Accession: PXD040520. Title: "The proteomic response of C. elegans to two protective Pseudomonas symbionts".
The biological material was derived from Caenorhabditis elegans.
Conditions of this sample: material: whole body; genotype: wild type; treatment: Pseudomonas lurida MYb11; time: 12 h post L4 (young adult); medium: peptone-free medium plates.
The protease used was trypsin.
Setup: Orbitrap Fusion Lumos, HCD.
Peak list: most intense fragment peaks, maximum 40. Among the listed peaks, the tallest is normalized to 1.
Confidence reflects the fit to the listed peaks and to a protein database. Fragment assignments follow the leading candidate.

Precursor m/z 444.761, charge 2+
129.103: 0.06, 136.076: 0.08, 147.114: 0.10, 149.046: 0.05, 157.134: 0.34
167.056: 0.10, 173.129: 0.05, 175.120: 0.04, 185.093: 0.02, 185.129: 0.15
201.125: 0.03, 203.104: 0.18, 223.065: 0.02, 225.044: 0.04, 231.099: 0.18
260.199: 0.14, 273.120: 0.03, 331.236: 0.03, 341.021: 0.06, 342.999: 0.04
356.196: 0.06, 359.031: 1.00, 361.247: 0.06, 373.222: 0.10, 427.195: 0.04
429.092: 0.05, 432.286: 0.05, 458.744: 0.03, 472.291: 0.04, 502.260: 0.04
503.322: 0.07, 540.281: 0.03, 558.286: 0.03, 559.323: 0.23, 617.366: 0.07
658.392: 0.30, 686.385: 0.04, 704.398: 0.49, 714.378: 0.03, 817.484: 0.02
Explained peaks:
m/z 147.114: y1 +K
m/z 260.199: y2 +L
m/z 361.247: y3 +T
m/z 432.286: y4 +A
m/z 503.322: y5 +A
m/z 617.366: y6 +N
m/z 704.398: y7 +S
m/z 817.484: y8 +L
m/z 185.129: b2 +AL
m/z 129.103: y1-H2O
m/z 686.385: y7-H2O
m/z 157.134: a2
m/z 273.120: internal-SNA
Call: ALSNAATLK - near certain, 99%
Calculated mass: 887.5076 Da
Explained intensity: 36%
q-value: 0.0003
Source protein: Probable coatomer subunit beta' (copb-2, Q20168)
Taxon: Caenorhabditis elegans
Observed mass: 887.507 Da
Residues whose order the peaks leave open: none